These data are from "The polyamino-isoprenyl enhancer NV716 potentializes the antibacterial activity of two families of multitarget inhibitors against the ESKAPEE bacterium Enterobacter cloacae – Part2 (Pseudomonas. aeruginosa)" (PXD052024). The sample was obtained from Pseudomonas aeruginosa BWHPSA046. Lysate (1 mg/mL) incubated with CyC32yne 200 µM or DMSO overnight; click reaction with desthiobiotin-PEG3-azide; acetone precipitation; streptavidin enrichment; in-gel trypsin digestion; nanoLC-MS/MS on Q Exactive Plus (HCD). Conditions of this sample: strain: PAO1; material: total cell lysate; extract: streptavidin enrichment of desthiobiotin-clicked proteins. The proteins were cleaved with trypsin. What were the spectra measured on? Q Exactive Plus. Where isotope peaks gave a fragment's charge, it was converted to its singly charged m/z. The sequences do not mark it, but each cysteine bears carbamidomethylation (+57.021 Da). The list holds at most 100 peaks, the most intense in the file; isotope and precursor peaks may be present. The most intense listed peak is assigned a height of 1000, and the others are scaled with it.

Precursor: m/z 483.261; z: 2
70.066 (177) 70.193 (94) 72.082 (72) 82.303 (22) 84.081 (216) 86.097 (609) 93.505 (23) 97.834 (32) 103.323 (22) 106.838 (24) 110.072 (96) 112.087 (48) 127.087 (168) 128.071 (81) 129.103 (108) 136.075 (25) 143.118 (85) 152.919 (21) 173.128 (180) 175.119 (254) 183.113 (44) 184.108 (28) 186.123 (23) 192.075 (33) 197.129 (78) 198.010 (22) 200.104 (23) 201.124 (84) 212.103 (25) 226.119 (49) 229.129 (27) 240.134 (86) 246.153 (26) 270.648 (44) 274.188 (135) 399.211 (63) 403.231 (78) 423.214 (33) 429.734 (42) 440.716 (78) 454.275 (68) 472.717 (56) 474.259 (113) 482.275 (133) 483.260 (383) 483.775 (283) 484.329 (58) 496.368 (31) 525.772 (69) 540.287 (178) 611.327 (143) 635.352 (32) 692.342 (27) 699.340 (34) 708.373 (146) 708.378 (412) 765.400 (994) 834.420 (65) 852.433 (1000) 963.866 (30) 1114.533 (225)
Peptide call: LSGPAHEVR [firm, 99%]
PTMs: none
Elemental formula: C41H68N14O13
Matched intensity: 67%
Bond coverage: 8 of 8
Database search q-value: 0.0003
Order taken from the database: none
Fragment matches: Imm-P (70.07), Imm-V (72.08), Imm-L/I (86.10), Imm-H (110.07), Imm-R-NH3 (112.09), a2 (173.13), y1 (175.12), b2-H2O (183.11), b2 (201.12), int GPA (226.12), b3-H2O (240.13), y4²⁺ (270.65), y2 (274.19), y3 (403.23), p-H2O²⁺ (474.26), p²⁺ (483.26), y4 (540.29), y5 (611.33), b7 (692.34), y6 (708.38), y7 (765.40), y8-H2O (834.42), y8 (852.43)